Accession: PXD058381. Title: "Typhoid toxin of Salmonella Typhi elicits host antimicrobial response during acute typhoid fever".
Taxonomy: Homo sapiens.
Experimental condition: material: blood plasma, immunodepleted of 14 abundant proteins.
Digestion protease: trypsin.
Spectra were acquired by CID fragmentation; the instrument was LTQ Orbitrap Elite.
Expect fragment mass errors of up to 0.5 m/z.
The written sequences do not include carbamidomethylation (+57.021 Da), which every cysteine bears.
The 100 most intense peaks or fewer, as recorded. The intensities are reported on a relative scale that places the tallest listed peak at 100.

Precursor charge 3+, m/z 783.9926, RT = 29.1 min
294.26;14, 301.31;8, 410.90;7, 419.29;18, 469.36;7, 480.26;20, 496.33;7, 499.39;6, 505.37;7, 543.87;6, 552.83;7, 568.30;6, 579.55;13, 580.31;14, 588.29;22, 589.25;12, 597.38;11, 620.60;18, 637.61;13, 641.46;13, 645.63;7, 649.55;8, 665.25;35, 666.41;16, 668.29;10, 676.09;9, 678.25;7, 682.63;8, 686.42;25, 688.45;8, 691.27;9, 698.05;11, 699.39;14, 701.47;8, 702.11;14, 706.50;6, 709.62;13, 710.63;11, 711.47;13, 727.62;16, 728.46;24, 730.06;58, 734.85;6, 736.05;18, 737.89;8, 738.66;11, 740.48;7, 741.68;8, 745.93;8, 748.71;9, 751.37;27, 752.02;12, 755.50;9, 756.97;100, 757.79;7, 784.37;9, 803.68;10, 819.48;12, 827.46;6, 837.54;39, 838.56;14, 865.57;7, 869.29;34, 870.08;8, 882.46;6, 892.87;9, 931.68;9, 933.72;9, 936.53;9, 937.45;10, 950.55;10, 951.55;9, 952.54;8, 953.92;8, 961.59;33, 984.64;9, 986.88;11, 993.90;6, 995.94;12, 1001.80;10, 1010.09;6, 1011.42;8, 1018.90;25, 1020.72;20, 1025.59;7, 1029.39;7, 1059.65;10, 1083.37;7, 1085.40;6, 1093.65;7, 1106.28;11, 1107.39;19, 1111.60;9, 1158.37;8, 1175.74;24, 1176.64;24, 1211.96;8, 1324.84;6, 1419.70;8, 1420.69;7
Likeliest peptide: QGENGQMM(ox)SCTCLGN(deam)GKGEFK - highly likely / QGENGQM(ox)MSCTCLGN(deam)GKGEFK - less likely
The site of the modification is ambiguous.
Mods: oxidation on M8 and deamidation on N15; Share of listed intensity explained: 37%; Bond coverage: 12 of 20; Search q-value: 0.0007
Fragment annotation for the first candidate:
- b13²⁺, 756.97
- y13²⁺, 730.06
- y8, 837.54
- y6, 665.25
- y15²⁺, 869.29
- y17²⁺, 961.59
- y18²⁺, 1018.90
- y12²⁺, 686.42
- y4, 480.26
- y8²⁺, 419.29
- y6+i, 666.41
- y2, 294.26
- y8+i, 838.56
- y17³⁺, 641.46
- y8-H2O, 819.48
- y14²⁺, 803.68
- y9, 950.55
- y20²⁺, 1111.60
- y20³⁺, 741.68